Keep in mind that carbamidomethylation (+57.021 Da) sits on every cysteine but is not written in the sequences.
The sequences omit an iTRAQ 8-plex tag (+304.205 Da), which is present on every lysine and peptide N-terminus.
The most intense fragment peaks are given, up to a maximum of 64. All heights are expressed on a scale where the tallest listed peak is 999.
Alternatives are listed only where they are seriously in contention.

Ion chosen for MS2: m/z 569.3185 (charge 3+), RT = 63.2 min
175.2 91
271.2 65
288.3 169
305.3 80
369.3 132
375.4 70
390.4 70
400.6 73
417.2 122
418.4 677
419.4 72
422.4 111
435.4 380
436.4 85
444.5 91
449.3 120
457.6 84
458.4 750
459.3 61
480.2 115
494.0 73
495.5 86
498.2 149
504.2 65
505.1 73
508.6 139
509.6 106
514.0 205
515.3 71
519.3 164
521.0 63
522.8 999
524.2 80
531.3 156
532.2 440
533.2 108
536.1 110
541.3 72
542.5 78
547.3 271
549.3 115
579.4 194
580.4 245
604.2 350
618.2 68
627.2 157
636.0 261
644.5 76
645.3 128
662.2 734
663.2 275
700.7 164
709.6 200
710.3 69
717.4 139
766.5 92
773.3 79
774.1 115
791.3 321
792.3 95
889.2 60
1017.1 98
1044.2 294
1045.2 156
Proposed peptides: {"LEGLT[-18.0106]DEINFLR": 0.75, "LEGLTD[-18.0106]EINFLR": 0.15}
Localization is not certain.
Fragment annotation (best match): 175.2 y(1), 288.3 y(2), 435.4 y(3), 549.3 y(4), 662.2 y(5), 791.3 y(6), 495.5 y(8)++, 580.4 y(10)++, 418.4 b(1), 547.3 b(2), 604.2 b(3), 717.4 b(4), 458.4 b(6)++, 522.8 b(7)++, 579.4 b(8)++, 766.5 b(11)++, 271.2 y(2)-NH3, 417.2 y(3)-H2O, 532.2 y(4)-NH3, 773.3 y(6)-H2O, 449.3 b(6)-H2O++, 514.0 b(7)-H2O++, 627.2 b(9)-H2O++, 390.4 a(1), 519.3 a(2), 645.3 y(5)-NH3 or y(11)++, 419.4 b(1) iso1, 436.4 y(3) iso1, 533.2 y(4)-NH3 iso1, 663.2 y(5) iso1, 792.3 y(6) iso1

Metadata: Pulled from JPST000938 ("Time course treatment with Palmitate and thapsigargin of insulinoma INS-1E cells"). Derived from Rattus rattus. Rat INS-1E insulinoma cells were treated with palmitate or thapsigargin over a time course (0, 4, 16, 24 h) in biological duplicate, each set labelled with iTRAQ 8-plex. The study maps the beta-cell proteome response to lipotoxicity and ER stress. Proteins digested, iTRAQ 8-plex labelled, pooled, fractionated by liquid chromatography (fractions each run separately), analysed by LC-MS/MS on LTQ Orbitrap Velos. The sample: material: INS-1E insulinoma cells; strain: INS-1E. Digestion of the proteins employed trypsin. For these measurements the instrument was LTQ Orbitrap Velos and fragmentation was done by CID. MS2 resolution: low (0.5 m/z tolerance).